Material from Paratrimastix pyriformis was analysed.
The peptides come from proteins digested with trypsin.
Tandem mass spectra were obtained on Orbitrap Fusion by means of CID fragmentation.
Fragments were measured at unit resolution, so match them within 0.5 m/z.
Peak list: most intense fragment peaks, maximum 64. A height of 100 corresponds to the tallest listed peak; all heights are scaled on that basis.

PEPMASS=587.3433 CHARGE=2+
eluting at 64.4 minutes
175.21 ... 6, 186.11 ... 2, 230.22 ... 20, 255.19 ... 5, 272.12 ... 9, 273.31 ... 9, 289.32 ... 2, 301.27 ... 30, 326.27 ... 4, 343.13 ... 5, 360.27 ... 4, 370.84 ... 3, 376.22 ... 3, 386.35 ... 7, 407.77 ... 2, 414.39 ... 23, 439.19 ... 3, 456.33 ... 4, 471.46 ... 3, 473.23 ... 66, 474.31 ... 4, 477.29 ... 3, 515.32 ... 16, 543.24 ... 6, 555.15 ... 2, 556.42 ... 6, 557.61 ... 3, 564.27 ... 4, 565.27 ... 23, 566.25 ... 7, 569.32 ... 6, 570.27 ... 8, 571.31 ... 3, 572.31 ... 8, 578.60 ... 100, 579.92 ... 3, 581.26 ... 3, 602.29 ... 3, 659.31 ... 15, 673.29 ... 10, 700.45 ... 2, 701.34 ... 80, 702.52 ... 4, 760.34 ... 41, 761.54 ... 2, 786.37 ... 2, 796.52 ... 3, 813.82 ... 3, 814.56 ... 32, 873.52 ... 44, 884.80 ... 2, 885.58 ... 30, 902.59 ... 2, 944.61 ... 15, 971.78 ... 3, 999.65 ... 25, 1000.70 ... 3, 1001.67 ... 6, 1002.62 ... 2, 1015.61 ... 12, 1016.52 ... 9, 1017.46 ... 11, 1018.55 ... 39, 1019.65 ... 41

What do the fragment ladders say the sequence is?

Precursor m/z 587.3433 at 2+ works out to 1172.672 Da neutral mass.

Starting from water plus a proton (19.018), the y series reads from the C-terminus:
y1 175.21: +156.19 = R
y2 289.32: +114.11 = N
y3 360.27: +70.95 = A
y4 473.23: +112.96 = L/I
y5 602.29: +129.06 = E
y6 659.31: +57.02 = G
y7 760.34: +101.03 = T
y8 873.52: +113.18 = L/I
Spacing between the final y ion and MH+: 300.16 = A with the terminal +229.16

The b series is read from the N-terminus and starts from a proton (1.007):
b1 301.27: +300.26 = A with the terminal +229.16
b2 414.39: +113.12 = L/I
b3 515.32: +100.93 = T
b4 572.31: +56.99 = G
b5 701.34: +129.03 = E
b6 814.56: +113.22 = L/I
b7 885.58: +71.02 = A
b8 999.65: +114.07 = N
What is left from the last b ion to MH+ less water: 156.02 = R

The match is (+229.16)-AITGELANR (calculated mass 1172.672 Da). Note that the steps do not separate L from I.

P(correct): 99%
Peak labels: 175.21 -> y1, 272.12 -> y2-NH3, 289.32 -> y2, 301.27 -> b1, 343.13 -> y3-NH3, 360.27 -> y3, 386.35 -> a2, 414.39 -> b2, 456.33 -> y4-NH3, 473.23 -> y4, 474.31 -> y4 isotope, 515.32 -> b3, 572.31 -> b4, 578.60 -> precursor-H2O++, 602.29 -> y5, 659.31 -> y6, 701.34 -> b5, 702.52 -> b5 isotope, 760.34 -> y7, 761.54 -> y7 isotope, 796.52 -> b6-H2O, 814.56 -> b6, 873.52 -> y8, 885.58 -> b7, 999.65 -> b8, 1000.70 -> b8 isotope